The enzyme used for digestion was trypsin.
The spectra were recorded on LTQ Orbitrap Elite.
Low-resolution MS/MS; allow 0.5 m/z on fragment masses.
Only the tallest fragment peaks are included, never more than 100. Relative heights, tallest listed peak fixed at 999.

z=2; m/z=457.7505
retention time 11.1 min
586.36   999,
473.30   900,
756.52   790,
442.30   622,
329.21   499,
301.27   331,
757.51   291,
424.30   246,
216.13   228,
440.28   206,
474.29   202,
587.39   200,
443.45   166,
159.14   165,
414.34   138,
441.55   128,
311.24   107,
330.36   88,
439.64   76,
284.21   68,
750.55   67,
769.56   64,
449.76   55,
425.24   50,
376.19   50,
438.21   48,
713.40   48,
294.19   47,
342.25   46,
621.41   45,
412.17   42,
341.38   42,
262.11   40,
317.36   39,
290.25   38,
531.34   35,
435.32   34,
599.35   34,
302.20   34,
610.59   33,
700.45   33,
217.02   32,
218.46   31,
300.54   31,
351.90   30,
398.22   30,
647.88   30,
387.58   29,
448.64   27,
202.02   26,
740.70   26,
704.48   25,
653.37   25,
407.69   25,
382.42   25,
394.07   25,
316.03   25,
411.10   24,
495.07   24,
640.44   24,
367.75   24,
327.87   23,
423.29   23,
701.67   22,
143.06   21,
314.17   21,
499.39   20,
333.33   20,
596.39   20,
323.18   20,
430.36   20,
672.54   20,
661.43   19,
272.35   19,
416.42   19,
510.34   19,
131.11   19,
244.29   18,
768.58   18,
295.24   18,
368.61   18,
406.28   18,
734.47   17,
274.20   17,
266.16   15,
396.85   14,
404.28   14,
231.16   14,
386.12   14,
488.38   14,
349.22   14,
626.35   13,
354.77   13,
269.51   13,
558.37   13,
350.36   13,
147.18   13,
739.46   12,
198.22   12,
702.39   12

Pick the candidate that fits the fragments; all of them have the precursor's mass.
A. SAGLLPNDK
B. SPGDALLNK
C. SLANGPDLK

Choice A (SAGLLPNDK). Count the b and y ions that match: 14 for A, 5 for B and 6 for C.

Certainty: 99%
Peak annotations:
159.14: b2
216.13: b3
262.11: y2
301.27: a4
311.24: b4-H2O
329.21: b4
376.19: y3
414.34: y8++ or a5
424.30: b5-H2O
425.24: b5-H2O isotope
442.30: b5
443.45: b5 isotope
473.30: y4
474.29: y4 isotope
586.36: y5
587.39: y5 isotope
653.37: b7
756.52: y7
757.51: y7 isotope